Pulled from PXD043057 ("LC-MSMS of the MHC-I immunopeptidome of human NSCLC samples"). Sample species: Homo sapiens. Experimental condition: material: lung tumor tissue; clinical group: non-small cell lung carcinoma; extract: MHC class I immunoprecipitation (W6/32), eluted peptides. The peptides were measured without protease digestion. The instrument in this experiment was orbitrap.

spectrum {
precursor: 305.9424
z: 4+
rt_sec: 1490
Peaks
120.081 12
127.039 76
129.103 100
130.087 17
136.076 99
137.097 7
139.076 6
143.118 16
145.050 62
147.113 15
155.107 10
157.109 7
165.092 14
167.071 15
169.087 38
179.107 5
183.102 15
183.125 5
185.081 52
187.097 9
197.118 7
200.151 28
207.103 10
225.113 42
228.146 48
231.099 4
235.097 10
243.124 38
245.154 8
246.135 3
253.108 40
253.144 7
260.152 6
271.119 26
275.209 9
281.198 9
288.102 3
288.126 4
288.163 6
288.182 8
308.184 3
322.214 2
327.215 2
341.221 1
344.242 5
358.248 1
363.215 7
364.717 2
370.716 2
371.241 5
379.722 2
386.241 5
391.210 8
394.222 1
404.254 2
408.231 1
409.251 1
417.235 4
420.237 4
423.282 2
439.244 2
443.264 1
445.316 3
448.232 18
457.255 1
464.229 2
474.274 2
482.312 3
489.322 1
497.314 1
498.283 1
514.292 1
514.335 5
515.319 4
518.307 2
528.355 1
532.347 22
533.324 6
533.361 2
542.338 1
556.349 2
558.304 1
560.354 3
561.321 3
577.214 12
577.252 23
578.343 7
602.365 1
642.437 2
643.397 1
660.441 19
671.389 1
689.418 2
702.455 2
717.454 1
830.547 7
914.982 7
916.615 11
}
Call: RAYGLKSGLKK
Est. probability: 0.99
Close rivals: none in contention
Modifications: none
Calculated mass: 1219.7401 Da
Mass error: +0.3 ppm
Intensity explained: 38%
Backbone bonds with an ion: 9 of 10
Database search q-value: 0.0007
Labelled peaks:
147.113  y1
275.209  y2
445.316  y4
532.347  y5
660.441  y6
830.547  y8
497.314  y9 2+
228.146  b2
391.210  b3
448.232  b4
561.321  b5
689.418  b6
417.235  b8 2+
129.103  y1-H2O
130.087  y1-NH3
514.335  y5-H2O
515.319  y5-NH3
642.437  y6-H2O
322.214  y6-NH3 2+
379.722  b7-H2O 2+
408.231  b8-H2O 2+
200.151  a2
363.215  a3
420.237  a4
533.324  a5
386.241  int. GLKS
136.076  Y immonium